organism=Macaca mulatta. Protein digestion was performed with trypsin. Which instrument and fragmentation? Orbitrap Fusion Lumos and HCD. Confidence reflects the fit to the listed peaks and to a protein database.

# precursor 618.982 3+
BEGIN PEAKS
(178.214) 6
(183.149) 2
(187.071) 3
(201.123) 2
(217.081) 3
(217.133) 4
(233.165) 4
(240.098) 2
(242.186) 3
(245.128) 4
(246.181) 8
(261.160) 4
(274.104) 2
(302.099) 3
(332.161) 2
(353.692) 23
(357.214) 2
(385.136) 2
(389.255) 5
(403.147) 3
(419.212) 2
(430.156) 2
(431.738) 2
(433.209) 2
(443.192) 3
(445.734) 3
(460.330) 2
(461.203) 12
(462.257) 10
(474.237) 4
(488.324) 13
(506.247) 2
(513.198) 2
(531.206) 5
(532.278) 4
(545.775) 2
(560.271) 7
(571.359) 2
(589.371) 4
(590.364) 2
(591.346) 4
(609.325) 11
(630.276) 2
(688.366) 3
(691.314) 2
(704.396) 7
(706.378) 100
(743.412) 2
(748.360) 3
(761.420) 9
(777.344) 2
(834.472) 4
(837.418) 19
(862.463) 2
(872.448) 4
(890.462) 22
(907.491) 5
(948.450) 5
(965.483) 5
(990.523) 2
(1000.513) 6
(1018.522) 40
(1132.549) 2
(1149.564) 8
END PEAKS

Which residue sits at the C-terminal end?
K (lysine).

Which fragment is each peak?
{"int. GE": 187.071, "int. VT": 201.123, "int. TN[Deamidated]": 217.081, "int. PF-CO": 217.133, "int. LF-CO": 233.165, "b_2": 242.186, "int. PF": 245.128, "y_2": 246.181, "int. LF": 261.160, "int. TN[Deamidated]G": 274.104, "int. N[Deamidated]GE": 302.099, "int. PFS": 332.161, "y_6^2": 353.692, "y_3-H2O": 357.214, "b_3": 389.255, "int. TN[Deamidated]GE": 403.147, "y_7^2": 419.212, "int. N[Deamidated]GEQ": 430.156, "b_8^2": 445.734, "a_4": 460.330, "int. PFSE": 461.203, "y_4": 462.257, "y_8-H2O^2": 474.237, "b_4": 488.324, "int. PFSEV": 560.271, "b_5-H2O": 571.359, "b_5": 589.371, "y_5": 609.325, "y_6-H2O": 688.366, "b_6": 704.396, "y_6": 706.378, "b_7-H2O": 743.412, "b_7": 761.420, "y_7": 837.418, "a_8": 862.463, "b_8-H2O": 872.448, "b_8": 890.462, "y_8-NH3": 948.450, "y_8": 965.483, "a_9": 990.523, "b_9-H2O": 1000.513, "b_9": 1018.522, "b_10": 1149.564}

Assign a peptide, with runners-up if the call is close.
* KLFVTN[Deamidated]GEQMPFSEVK [99%]